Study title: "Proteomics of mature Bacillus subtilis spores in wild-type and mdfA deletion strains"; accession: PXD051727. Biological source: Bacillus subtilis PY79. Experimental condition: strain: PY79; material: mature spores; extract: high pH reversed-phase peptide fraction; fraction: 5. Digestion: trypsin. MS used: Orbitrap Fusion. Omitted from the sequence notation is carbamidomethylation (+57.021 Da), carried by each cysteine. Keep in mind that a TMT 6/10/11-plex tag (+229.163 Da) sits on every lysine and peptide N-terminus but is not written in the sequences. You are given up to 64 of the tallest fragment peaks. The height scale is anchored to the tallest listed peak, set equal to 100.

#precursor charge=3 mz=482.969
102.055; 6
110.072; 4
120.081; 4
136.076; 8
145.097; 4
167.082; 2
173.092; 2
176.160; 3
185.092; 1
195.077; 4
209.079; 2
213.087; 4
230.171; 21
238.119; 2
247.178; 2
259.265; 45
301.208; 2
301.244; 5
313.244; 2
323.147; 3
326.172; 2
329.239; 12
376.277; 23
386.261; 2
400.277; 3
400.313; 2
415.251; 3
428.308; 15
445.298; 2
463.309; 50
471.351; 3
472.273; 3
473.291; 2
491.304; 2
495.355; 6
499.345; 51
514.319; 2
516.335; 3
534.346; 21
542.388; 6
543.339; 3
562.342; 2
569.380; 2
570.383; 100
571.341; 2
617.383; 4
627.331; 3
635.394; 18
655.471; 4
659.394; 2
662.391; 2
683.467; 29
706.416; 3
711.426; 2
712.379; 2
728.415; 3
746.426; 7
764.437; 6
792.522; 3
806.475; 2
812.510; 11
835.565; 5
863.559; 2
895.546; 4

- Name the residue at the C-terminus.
  Residue: lysine (K).

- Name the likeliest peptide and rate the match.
  1. VVAAIETASK, probability 99%

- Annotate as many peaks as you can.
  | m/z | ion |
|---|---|
| 102.055 | Imm-E |
| 145.097 | internal TA-CO |
| 173.092 | internal TA |
| 230.171 | tag ion |
| 301.244 | a1 |
| 329.239 | b1 |
| 376.277 | y1 |
| 400.313 | a2 |
| 428.308 | b2 |
| 445.298 | y2-H2O |
| 463.309 | y2 |
| 471.351 | a3 |
| 499.345 | b3 |
| 516.335 | y3-H2O |
| 534.346 | y3 |
| 542.388 | a4 |
| 570.383 | b4 |
| 617.383 | y4-H2O |
| 635.394 | y4 |
| 655.471 | a5 |
| 683.467 | b5 |
| 746.426 | y5-H2O |
| 764.437 | y5 |
| 812.510 | b6 |
| 895.546 | b7-H2O |